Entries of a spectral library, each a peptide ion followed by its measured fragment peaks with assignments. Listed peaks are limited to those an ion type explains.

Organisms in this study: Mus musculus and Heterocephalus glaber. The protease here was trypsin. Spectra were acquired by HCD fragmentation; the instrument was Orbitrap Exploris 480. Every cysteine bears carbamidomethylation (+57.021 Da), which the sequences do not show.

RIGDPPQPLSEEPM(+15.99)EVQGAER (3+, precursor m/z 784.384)
* (323.1729, 114) PPQ internal
* (431.2357, 124) b8++
* (432.2200, 149) y4+
* (442.2414, 999) b4+
* (487.7722, 113) b9++
* (516.7439, 566) y9++
* (531.2955, 124) b10++
* (539.2914, 240) b5+
* (560.2834, 243) y5+
* (659.3552, 165) y6+
* (764.4041, 709) b7+
* (788.3848, 138) y7+
* (974.5419, 90) b9+
* (1032.4733, 629) y9+
* (1161.5262, 113) y10+
* (1319.6615, 169) b12+
* (1377.5833, 169) y12+
Chance of being right: 0.99

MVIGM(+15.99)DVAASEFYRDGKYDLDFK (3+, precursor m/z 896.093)
* (129.1022, 107) y1-H2O+
* (147.1129, 119) y1+
* (203.1214, 999) a2+
* (231.1163, 731) b2+
* (294.1811, 357) y2+
* (320.0910, 134) GM(+15.99)D internal
* (344.1988, 83) b3+
* (409.2099, 117) y3+
* (433.1751, 145) IGM(+15.99)D internal
* (522.2924, 144) y4+
* (637.3174, 74) y5+
* (800.3855, 68) y6+
* (886.4134, 68) b9-H2O+
* (891.9169, 116) y14++
* (927.4407, 214) y15++
* (962.9567, 550) y16++
* (985.4973, 84) y8+
* (1012.4915, 284) y17++
* (1070.0160, 294) y18++
* (1111.5288, 75) y19-CH4SO++
* (1131.0260, 59) b20-NH3++
* (1140.0422, 481) y20-CH4SO++
* (1143.5323, 82) y19++
* (1163.0309, 62) y20-H2O++
* (1172.0382, 461) y20++
* (1196.5818, 320) y21-CH4SO++
* (1228.5803, 309) y21++
Chance of being right: 0.99

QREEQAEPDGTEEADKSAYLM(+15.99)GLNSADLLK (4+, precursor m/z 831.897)
* (129.1026, 76) y1-H2O+
* (130.0865, 53) y1-NH3+
* (136.0757, 97) immonium Y
* (147.1136, 90) y1+
* (213.0870, 123) PD internal
* (260.1968, 51) y2+
* (270.1094, 72) PDG internal
* (336.1584, 81) b5++
* (363.1680, 59) b6-NH3++
* (371.1567, 51) PDGT internal
* (371.6788, 63) b6++
* (373.2811, 69) y3+
* (488.3105, 66) y4+
* (500.2000, 59) PDGTE internal
* (539.2884, 44) y10++
* (543.2553, 111) b4+
* (629.2463, 72) PDGTEE internal
* (646.3765, 126) y6+
* (654.2946, 60) b5-NH3+
* (671.3118, 178) b5+
* (714.3542, 78) a6+
* (725.3295, 52) b6-NH3+
* (742.3494, 324) b6+
* (760.4217, 322) y7+
* (818.7336, 53) y23+++
* (843.3940, 169) a7+
* (853.3857, 86) b7-H2O+
* (854.3713, 140) b7-NH3+
* (871.3913, 999) b7+
* (913.4986, 43) y9-NH3+
* (930.5272, 301) y9+
* (977.4298, 54) b18-H2O++
* (986.4380, 63) b18++
* (1077.5658, 134) y10+
* (1083.4629, 80) b9+
* (1190.6628, 46) y11+
* (1195.5961, 56) y23-CH4SO++
* (1227.5858, 99) y23++
Chance of being right: 0.99